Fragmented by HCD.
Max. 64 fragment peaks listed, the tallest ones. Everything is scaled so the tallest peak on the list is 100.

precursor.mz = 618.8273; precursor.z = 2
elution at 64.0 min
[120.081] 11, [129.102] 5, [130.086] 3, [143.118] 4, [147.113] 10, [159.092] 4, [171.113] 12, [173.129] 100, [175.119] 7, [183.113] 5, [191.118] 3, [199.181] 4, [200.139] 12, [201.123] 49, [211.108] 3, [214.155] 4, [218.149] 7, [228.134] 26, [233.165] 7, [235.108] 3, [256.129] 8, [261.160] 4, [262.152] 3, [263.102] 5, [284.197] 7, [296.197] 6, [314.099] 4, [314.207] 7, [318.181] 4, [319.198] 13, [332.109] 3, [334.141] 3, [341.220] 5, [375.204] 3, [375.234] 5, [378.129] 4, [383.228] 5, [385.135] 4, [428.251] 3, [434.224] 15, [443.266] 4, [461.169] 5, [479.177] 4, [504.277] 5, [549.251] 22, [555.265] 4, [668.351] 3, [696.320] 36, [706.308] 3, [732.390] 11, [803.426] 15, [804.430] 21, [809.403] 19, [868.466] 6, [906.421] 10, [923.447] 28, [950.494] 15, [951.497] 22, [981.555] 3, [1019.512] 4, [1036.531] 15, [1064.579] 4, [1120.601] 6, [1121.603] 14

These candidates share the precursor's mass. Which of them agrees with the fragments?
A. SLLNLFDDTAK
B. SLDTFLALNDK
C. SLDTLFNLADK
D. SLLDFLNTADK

Chosen: A (SLLNLFDDTAK). Matching the b and y ions to the spectrum gives 14 for A, 3 for B, 3 for C and 7 for D.

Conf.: almost certain, 99%
Peak assignments: 147.113 y1 +K, 218.149 y2 +A, 319.198 y3 +T, 434.224 y4 +D, 549.251 y5 +D, 696.320 y6 +F, 809.403 y7 +L, 923.447 y8 +N, 1036.531 y9 +L, 201.123 b2 +SL, 314.207 b3 +L, 428.251 b4 +N, 803.426 b7 +LFD, 1019.512 b9 +DT, 129.102 y1-H2O, 130.086 y1-NH3, 200.139 y2-H2O, 906.421 y8-NH3, 183.113 b2-H2O, 296.197 b3-H2O, 173.129 a2, 228.134 int(LN), 233.165 int(LF-CO), 235.108 int(FD-CO), 261.160 int(LF), 263.102 int(FD), 314.099 int(DDT-H2O), 332.109 int(DDT), 341.220 int(LLN), 375.204 int(NLF), 378.129 int(FDD), 479.177 int(FDDT), 120.081 imm. F